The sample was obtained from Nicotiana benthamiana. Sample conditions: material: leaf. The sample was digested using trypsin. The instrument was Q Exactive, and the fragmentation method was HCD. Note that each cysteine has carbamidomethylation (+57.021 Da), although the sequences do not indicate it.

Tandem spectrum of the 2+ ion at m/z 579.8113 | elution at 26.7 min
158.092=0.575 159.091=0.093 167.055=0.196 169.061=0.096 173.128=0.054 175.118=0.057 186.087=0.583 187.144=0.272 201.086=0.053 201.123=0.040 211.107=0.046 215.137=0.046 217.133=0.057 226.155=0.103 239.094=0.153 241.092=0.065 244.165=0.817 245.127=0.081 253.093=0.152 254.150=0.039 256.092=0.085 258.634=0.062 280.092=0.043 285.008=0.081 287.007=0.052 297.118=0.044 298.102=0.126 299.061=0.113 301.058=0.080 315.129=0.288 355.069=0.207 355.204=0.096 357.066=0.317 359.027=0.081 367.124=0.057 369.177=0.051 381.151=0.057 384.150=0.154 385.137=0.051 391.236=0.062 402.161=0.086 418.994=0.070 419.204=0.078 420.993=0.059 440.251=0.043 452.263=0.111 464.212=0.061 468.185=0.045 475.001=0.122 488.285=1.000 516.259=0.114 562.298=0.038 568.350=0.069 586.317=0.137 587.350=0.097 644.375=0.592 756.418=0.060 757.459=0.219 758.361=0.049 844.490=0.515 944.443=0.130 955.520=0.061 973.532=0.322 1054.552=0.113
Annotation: 158.092 = a2, 169.061 = b2-NH3, 173.128 = internal SI-CO, 186.087 = b2, 201.086 = internal AE, 201.123 = internal SI, 217.133 = internal PF-CO, 226.155 = y2-H2O, 244.165 = y2, 245.127 = internal PF, 254.150 = internal GVP, 297.118 = b3-H2O, 298.102 = b3-NH3, 315.129 = b3, 384.150 = b4-H2O, 385.137 = b4-NH3, 391.236 = y3, 402.161 = b4, 488.285 = y4, 587.350 = y5, 644.375 = y6, 757.459 = y7, 844.490 = y8, 955.520 = y9-H2O, 973.532 = y9
ID: NAESIGVPFPK - near certain
Mods: none; Calculated monoisotopic mass: 1157.6081 Da; Error: -0.0 ppm; Backbone bonds with an ion: 8 of 10; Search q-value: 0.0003; Neutral mass: 1157.608 Da